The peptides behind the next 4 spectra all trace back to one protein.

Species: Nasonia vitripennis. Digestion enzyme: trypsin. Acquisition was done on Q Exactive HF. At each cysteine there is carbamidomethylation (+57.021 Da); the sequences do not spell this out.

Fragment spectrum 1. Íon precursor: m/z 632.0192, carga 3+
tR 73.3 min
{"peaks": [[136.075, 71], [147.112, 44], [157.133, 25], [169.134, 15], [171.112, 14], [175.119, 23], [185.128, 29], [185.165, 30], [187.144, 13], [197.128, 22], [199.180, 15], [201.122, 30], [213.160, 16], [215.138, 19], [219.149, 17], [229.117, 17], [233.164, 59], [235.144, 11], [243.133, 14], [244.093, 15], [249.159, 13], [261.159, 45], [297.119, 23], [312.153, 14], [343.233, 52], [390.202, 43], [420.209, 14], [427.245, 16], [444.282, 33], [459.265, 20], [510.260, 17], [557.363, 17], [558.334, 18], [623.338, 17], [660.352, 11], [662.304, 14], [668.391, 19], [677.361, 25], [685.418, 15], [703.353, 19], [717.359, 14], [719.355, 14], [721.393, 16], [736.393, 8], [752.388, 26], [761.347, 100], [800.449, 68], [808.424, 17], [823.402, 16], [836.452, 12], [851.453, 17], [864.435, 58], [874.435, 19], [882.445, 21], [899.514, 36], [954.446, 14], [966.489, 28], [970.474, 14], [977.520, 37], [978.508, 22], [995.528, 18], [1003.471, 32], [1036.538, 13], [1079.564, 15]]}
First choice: EGQILHGFIVDQITPVK
Posterior probability: 0.99
Assignments: 800.449 (y7); 864.435 (b8-H2O); 343.233 (y3); 147.112 (y1); 977.520 (b9-H2O); 899.514 (y8); 444.282 (y4); 297.119 (b3-H2O); 978.508 (b9-NH3); 882.445 (b8); 668.391 (y6-NH3); 995.528 (b9); 557.363 (y5); 685.418 (y6); 717.359 (b7-H2O)

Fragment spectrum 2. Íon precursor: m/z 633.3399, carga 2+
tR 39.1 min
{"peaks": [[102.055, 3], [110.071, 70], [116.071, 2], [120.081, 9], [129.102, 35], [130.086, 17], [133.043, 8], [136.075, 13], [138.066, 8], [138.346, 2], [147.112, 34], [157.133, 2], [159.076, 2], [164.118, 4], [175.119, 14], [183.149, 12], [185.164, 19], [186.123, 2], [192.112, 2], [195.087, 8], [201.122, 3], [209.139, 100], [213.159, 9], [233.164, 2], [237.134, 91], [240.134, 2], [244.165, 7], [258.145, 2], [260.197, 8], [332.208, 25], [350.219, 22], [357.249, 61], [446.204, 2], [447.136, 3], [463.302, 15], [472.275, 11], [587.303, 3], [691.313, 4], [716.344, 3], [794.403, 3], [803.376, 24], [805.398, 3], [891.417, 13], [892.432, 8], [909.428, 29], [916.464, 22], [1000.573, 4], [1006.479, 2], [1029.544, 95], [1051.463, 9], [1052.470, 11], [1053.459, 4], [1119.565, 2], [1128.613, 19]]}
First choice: HVLISEDDPIK
Posterior probability: 0.99
Assignments: 209.139 (a2); 1029.544 (y9); 237.134 (b2); 110.071 (imm. H); 357.249 (y3); 129.102 (y1-H2O); 147.112 (y1); 909.428 (b8); 332.208 (b3-H2O); 803.376 (y7); 916.464 (y8); 350.219 (b3); 185.164 (VL-CO internal); 1128.613 (y10); 130.086 (y1-NH3); 463.302 (b4); 891.417 (b8-H2O); 472.275 (y4); 213.159 (VL internal); 260.197 (y2); 102.055 (imm. E); 716.344 (y6); 794.403 (b7); 201.122 (IS internal); 447.136 (SEDD internal); 587.303 (y5); 1006.479 (b9); 1119.565 (b10)

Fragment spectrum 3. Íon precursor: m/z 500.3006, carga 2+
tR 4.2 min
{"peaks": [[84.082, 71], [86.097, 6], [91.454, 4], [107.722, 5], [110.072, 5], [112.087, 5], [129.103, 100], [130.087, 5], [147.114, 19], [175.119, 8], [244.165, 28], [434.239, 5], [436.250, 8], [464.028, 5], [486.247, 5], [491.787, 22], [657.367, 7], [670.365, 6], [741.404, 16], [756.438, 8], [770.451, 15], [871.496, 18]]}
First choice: KTIQREPK
Posterior probability: 0.99
Assignments: 129.103 (y1-H2O); 84.082 (imm. K-NH3); 244.165 (y2); 491.787 (prec-NH3++); 147.114 (y1); 871.496 (y7); 770.451 (y6); 436.250 (y7++); 756.438 (b6); 657.367 (y5); 86.097 (imm. L/I); 130.087 (y1-NH3); 112.087 (imm. R-NH3)

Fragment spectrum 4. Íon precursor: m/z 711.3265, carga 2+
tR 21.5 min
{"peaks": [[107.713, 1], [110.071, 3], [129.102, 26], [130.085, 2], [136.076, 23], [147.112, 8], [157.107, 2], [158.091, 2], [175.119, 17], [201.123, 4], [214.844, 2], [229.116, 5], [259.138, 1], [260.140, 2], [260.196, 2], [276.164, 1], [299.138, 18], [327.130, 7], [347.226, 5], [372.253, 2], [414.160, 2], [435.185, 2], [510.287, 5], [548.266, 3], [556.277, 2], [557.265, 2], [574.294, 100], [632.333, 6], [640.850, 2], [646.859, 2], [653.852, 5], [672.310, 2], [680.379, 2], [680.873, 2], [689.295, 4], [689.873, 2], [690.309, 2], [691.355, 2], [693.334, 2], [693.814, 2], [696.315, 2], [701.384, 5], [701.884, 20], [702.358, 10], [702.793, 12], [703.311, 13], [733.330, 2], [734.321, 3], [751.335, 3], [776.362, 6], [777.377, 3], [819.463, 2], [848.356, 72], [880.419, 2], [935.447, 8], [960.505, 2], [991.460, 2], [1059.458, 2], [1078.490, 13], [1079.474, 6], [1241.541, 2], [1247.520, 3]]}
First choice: YYSYRDPNSTR
Posterior probability: 0.99
Assignments: 574.294 (y5); 848.356 (b6); 136.076 (imm. Y); 299.138 (a2); 175.119 (y1); 1078.490 (y9-NH3); 327.130 (b2); 1247.520 (b10); 548.266 (y9++); 414.160 (b3); 556.277 (y5-H2O); 158.091 (y1-NH3); 733.330 (b5); 991.460 (y8-NH3); 557.265 (y5-NH3); 1241.541 (y10-NH3); 157.107 (y1-H2O); 1059.458 (b8); 259.138 (y2-NH3); 276.164 (y2)

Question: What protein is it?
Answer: Presequence protease, mitochondrial (A0A7M7PZH9).

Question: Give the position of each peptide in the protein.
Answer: EGQILHGFIVDQITPVK (52-68), KTIQREPK (487-494), HVLISEDDPIK (821-831), YYSYRDPNSTR (902-912).

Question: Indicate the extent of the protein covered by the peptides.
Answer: 5% of the sequence (47 out of 1035 residues).